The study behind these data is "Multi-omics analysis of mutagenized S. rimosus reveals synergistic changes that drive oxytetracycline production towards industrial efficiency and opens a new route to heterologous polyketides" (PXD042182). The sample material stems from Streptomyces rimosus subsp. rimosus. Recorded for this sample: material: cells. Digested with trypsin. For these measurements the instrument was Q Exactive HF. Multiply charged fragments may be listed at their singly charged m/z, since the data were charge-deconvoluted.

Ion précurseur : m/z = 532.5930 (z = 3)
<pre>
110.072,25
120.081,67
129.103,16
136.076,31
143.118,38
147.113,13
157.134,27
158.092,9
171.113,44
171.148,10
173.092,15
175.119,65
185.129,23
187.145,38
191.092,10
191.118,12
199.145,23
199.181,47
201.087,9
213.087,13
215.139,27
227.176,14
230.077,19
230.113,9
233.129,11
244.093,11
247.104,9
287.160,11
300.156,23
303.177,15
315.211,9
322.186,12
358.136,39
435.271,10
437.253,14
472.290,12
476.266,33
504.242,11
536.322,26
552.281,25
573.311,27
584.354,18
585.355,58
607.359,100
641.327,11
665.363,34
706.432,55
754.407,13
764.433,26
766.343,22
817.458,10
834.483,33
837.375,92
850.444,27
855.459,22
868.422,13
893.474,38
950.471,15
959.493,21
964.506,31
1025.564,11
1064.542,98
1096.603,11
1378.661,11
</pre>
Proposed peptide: FAFRDEEAGPMAVR, 90%
Modifications: none | Chemical formula: C70H106N20O21S | Explained intensity: 15% | Bond coverage: 4 of 13 | Protein: Diadenosine tetraphosphatase (SRIMR7_19365, A0ABY3Z436) | Residues: 268-281 | Taxon: Streptomyces rimosus
Annotation: [(175.119, "y1"), (476.266, "y4"), (573.311, "y5"), (287.160, "y5(2+)"), (766.343, "b6"), (158.092, "y1-17"), (191.118, "a2"), (120.081, "imm F")]